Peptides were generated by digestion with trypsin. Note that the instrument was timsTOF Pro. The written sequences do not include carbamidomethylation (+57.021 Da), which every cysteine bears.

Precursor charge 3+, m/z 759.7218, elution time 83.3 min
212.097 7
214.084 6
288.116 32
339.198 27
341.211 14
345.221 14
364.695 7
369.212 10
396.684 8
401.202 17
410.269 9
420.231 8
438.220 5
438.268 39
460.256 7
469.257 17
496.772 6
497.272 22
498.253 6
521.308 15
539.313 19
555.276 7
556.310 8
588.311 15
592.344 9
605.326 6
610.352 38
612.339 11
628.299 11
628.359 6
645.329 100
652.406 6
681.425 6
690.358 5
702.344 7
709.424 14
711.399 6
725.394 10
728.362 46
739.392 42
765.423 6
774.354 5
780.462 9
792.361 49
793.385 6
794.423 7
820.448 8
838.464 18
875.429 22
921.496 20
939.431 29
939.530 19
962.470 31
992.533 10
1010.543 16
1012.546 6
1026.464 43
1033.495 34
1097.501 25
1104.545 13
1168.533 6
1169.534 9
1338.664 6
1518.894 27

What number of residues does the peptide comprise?
It contains 22 residues.

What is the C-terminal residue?
Arginine (R).

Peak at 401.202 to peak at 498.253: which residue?
The residue mass of proline (P) is 97.053, which matches the gap of 97.051.

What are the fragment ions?
345.221 y3 +AVR, 460.256 y4 +D, 588.311 y5 +Q, 645.329 y6 +G, 792.361 y7 +M(+15.99), 396.684 y7²⁺, 939.431 y8 +F, 1026.464 y9 +S, 1097.501 y10 +A, 1168.533 y11 +A, 1338.664 y13 +AV, 288.116 b3 +TGE, 401.202 b4 +L, 498.253 b5 +P, 739.392 b7 +LQ, 838.464 b8 +V, 939.530 b9 +T, 1010.543 b10 +A, 628.299 y6-NH3, 728.362 y7-CH4SO, 774.354 y7-H2O, 875.429 y8-CH4SO, 962.470 y9-CH4SO, 1033.495 y10-CH4SO, 1104.545 y11-CH4SO, 820.448 b8-H2O, 921.496 b9-H2O, 992.533 b10-H2O, 711.399 a7, 339.198 internal PLQ, 438.268 internal PLQV, 539.313 internal PLQVT, 610.352 internal PLQVTA, 1169.534 y11 isotope

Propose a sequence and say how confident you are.
TGELPLQVTAVAASFM(+15.99)GQDAVR
Certainty: 99%